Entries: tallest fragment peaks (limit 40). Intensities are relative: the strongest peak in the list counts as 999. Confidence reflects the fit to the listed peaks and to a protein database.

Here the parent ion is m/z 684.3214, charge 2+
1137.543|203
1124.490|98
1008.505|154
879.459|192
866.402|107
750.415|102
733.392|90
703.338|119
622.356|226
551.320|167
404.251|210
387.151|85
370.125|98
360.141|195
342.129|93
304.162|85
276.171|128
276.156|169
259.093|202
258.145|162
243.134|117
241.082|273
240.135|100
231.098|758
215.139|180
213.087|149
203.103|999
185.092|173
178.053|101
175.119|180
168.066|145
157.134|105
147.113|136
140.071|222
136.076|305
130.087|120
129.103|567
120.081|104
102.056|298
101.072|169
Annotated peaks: y1 147.113 | y2 276.156 | y3 404.251 | y4 551.320 | y5 622.356 | y6 750.415 | y7 879.459 | y8 1008.505 | y9 1137.543 | b2 231.098 | b3 360.141 | y1-H2O 129.103 | y1-NH3 130.087 | y2-H2O 258.145 | y6-NH3 733.392 | b2-H2O 213.087 | b3-H2O 342.129 | a2 203.103 | int EE-H2O 241.082 | int EE 259.093 | int FK 276.171 | int EEQ 387.151 | Imm-Q 101.072 | Imm-E 102.056 | Imm-F 120.081
Best hit: TEEEEQAFKEK
Conf.: very strong
Modified residues: none; Molecular formula: C58H90N14O24; Monoisotopic mass: 1366.6252 Da; Precursor mass error: +2.2 ppm; Bonds covered: 9 of 10

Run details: The protease used was trypsin. The instrument in this experiment was Q Exactive; ions were fragmented by HCD.